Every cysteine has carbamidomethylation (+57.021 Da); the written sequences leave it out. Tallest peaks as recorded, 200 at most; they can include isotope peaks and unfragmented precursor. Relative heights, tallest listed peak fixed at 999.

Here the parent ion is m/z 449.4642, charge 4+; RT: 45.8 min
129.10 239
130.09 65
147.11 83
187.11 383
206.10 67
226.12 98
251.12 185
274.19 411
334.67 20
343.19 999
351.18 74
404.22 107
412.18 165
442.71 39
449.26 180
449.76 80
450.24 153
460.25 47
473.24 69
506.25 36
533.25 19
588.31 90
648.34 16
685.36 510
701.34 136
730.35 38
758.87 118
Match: MFGSNDDKKAPAEAGEK
Confidence: 0.90
Mods: none
Chemical formula: C75H119N21O28S
Theoretical neutral mass: 1793.8254 Da
Error: +1.3 ppm
Matched intensity: 25%
Bond coverage: 6 of 16
Source protein: Signal recognition particle receptor FtsY (ftsY, Q88CR9)
Position in protein: 1-17
Order not fixed by the main ion series: M1-F2, S4-A10, P11-A12, A14-E16
What each peak is: 147.11 y1 | 404.22 y4 | 533.25 y5 | 701.34 y7 | 351.18 y7²⁺ | 730.35 y14²⁺ | 758.87 y15²⁺ | 506.25 y15³⁺ | 129.10 y1-H2O | 130.09 y1-NH3 | 251.12 a2

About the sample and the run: Material from Pseudomonas putida KT2440 was analysed. Recorded for this sample: strain: PaW85 (KT2440 isogenic); material: whole cells; genotype: truA deletion; medium: M9 glucose + casamino acids; time: mid-log phase. Digestion was done with trypsin. The peptides were measured on LTQ Orbitrap XL.